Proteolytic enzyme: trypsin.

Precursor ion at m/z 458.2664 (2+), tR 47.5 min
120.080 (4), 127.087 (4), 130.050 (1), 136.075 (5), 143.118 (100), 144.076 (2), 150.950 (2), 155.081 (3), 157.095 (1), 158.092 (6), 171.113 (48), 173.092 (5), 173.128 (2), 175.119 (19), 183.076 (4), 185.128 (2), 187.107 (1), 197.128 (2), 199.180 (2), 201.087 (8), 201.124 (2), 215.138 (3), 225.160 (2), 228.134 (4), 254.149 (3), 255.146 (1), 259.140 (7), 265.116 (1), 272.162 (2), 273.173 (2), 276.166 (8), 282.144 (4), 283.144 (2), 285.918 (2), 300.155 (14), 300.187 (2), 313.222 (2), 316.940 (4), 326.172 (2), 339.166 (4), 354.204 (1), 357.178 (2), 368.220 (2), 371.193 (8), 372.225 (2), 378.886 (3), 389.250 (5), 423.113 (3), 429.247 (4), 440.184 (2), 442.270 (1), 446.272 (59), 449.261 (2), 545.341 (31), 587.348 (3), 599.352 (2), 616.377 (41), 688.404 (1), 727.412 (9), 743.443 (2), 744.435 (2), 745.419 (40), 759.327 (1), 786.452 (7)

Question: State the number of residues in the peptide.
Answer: 9 residues in total.

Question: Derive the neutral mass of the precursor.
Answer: Neutral mass: 914.518 Da; formula: (m/z − 1.00728) × 2.

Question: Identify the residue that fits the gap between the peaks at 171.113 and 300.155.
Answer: Observed 129.042, residue mass 129.043, matched to glutamate (E).

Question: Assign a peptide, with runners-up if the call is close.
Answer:
1. GLEAVGLTR, near certain, 99%

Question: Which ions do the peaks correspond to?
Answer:
* 175.12 = y1 +R
* 276.17 = y2 +T
* 389.25 = y3 +L
* 446.27 = y4 +G
* 545.34 = y5 +V
* 273.17 = y5++
* 616.38 = y6 +A
* 745.42 = y7 +E
* 171.11 = b2 +GL
* 300.16 = b3 +E
* 371.19 = b4 +A
* 158.09 = y1-NH3
* 259.14 = y2-NH3
* 372.23 = y3-NH3
* 429.25 = y4-NH3
* 599.35 = y6-NH3
* 727.41 = y7-H2O
* 282.14 = b3-H2O
* 143.12 = a2
* 272.16 = a3
* 449.26 = precursor-H2O++
* 157.10 = internal VG
* 173.09 = internal EA-CO
* 183.08 = internal EA-H2O
* 197.13 = internal LT-H2O
* 201.09 = internal EA
* 215.14 = internal LT
* 228.13 = internal AVG
* 357.18 = internal EAVG

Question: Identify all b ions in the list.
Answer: b2, b3 and b4.

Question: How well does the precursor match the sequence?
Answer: The m/z calculates to 458.2665, so the error is -0.3 ppm.

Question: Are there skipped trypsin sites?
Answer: No missed sites.

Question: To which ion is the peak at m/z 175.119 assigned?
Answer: That peak, m/z 175.119, is y1: the last residue (R), charge 1+.